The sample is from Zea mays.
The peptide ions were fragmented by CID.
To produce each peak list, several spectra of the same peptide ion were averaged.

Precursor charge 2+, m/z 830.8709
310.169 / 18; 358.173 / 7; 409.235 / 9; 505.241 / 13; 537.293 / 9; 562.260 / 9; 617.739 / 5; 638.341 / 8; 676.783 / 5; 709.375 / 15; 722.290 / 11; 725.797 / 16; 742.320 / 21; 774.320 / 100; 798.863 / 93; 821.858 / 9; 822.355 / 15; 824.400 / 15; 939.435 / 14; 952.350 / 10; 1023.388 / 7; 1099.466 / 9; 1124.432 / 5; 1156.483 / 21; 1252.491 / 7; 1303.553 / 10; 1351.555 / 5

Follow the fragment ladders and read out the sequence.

Precursor m/z 830.8709 at 2+ works out to 1659.727 Da neutral mass.

Reading the y ions from the C-terminus, with water plus a proton (19.018) as the start:
y2 310.169: +291.151 = a gap that may be K + Y (this step gives no order)
y3 409.235: +99.066 = V
y4 537.293: +128.058 = Q
y5 638.341: +101.048 = T
y6 709.375: +71.034 = A
y7 824.400: +115.025 = D
y8 939.435: +115.035 = tentatively D
y 1099.466: +160.031 = a gap that may be C + G (this step gives no order)
y 1156.483: +57.017 = G
y 1303.553: +147.070 = F
Final y -> MH+: 357.18 = residues not identified by this step

b ions, from the N-terminus, starting at a proton (1.007):
b 358.173: +357.166 = residues not identified by this step
b 505.241: +147.068 = F
b 562.260: +57.019 = G
b 722.290: +160.030 = a gap that may be C + G (this step gives no order)
b 952.350: +230.060 = tentatively D + D
b 1023.388: +71.038 = A
b 1124.432: +101.044 = T
b 1252.491: +128.059 = Q
b 1351.555: +99.064 = V
Delta mass, final b ion to full peptide (MH+ minus water): 291.17 = a gap that may be K + Y (this step gives no order)

Together the steps give [gap 357.166]FG[gap 160.030][gap 115.035]DATQV[gap 291.151], with each open stretch written as its mass.

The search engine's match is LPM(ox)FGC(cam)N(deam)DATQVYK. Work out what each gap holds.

357.166: LPM(ox), 357.172 by calculation
160.030: C(cam), 160.031 by calculation
115.035: N(deam), 115.027 by calculation
291.151: YK, 291.158 by calculation
Peptide mass: 1659.727 Da (calculated).

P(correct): 99%
Marked peaks: [(310.169, "y2"), (358.173, "b3"), (409.235, "y3"), (505.241, "b4"), (537.293, "y4"), (562.260, "b5"), (638.341, "y5"), (709.375, "y6"), (722.290, "b6"), (725.797, "y12++"), (742.320, "y13-CH4SO++"), (774.320, "y13++"), (798.863, "precursor-CH4SO++"), (821.858, "precursor-H2O++"), (822.355, "precursor-NH3++"), (824.400, "y7"), (939.435, "y8"), (952.350, "b8"), (1023.388, "b9"), (1099.466, "y9"), (1124.432, "b10"), (1156.483, "y10"), (1252.491, "b11"), (1303.553, "y11"), (1351.555, "b12")]